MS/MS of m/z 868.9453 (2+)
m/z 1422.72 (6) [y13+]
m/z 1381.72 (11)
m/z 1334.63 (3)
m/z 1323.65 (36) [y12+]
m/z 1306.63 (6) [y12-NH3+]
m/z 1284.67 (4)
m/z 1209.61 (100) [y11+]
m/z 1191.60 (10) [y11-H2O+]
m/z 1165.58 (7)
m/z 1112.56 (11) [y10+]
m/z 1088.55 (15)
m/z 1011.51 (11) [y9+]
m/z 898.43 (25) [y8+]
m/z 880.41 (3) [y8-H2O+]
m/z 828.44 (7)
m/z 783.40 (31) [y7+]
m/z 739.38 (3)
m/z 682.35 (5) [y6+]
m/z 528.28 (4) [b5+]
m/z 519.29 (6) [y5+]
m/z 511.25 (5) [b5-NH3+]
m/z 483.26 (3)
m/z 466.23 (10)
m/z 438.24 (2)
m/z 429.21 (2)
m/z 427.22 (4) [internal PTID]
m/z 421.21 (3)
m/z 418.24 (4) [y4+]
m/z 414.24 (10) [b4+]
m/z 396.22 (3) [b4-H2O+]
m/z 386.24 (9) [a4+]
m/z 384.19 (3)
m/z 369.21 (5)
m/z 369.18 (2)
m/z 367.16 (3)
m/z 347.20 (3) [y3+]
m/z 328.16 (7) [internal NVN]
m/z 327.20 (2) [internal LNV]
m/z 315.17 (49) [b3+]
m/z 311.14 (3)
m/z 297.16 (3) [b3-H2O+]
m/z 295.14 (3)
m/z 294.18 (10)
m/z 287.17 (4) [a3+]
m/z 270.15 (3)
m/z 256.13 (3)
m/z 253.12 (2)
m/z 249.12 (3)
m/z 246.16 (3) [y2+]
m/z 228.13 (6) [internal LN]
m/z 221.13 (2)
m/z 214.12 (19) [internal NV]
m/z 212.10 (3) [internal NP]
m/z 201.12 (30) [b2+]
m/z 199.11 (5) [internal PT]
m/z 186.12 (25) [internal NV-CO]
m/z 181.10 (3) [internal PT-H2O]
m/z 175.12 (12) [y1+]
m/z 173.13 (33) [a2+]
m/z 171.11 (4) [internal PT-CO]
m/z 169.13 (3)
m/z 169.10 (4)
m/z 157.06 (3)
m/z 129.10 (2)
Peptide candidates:
1) SLNVNPTIDTYTATAR (confidence 0.99)
Modified residues: none
Formula: C74H121N21O27
Calculated monoisotopic mass: 1735.8741 Da
Precursor mass error: +1.1 ppm
Matched intensity: 80%
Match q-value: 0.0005
Measured neutral mass: 1735.876 Da
Residues the ladder does not order: S1-L2

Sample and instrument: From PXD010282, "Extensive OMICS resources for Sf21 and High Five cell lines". The study covers Spodoptera frugiperda and Trichoplusia ni. Sample conditions: strain: Sf21; material: cells; extract: tryptic peptides, high pH reversed-phase prefractionated; method: MaxQuant Andromeda peak list, HCD FTMS. Proteolysis: trypsin. Multiply charged fragments may be listed at their singly charged m/z, since the data were charge-deconvoluted.